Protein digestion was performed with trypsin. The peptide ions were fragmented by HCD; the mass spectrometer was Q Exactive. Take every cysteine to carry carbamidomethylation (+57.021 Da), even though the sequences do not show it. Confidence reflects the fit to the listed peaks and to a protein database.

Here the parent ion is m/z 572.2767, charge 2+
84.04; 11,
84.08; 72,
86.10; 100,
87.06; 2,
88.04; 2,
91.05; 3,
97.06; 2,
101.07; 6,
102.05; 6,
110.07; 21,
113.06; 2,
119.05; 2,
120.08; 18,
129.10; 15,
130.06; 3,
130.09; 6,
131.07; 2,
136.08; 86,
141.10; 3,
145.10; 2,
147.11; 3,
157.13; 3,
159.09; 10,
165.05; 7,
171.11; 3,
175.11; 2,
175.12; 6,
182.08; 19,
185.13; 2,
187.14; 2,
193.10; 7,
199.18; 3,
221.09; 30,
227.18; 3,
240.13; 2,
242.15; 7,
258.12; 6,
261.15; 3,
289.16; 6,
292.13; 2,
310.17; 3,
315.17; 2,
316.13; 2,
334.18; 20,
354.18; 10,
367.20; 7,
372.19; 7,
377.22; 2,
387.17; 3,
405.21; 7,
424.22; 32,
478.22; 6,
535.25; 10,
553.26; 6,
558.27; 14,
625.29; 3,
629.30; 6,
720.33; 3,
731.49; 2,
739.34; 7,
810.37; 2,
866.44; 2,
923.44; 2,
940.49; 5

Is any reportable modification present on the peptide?
Yes, modified as follows: a diglycine remnant of ubiquitin on K7.

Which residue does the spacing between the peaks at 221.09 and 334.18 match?
Delta = 113.09; match: leucine or isoleucine (L/I) (residue mass 113.08).

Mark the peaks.
182.08 (y1 +Y), 424.22 (y2 +K[GG]), 553.26 (y3 +E), 739.34 (y4 +W), 810.37 (y5 +A), 221.09 (b2 +YG), 334.18 (b3 +L), 405.21 (b4 +A), 720.33 (b6 +WE), 535.25 (y3-H2O), 193.10 (a2), 377.22 (a4), 157.13 (internal-LA-CO), 171.11 (internal-GL), 185.13 (internal-LA), 242.15 (internal-GLA), 258.12 (internal-AW), 316.13 (internal-WE), 354.18 (internal-EK[GG]-H2O), 372.19 (internal-EK[GG]), 387.17 (internal-AWE), 558.27 (internal-WEK[GG]), 629.30 (internal-AWEK[GG]), 84.04 (immonium E-H2O), 86.10 (immonium L/I), 102.05 (immonium E), 136.08 (immonium Y), 159.09 (immonium W)

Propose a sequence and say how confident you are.
  YGLAWEK[GG]Y | 0.99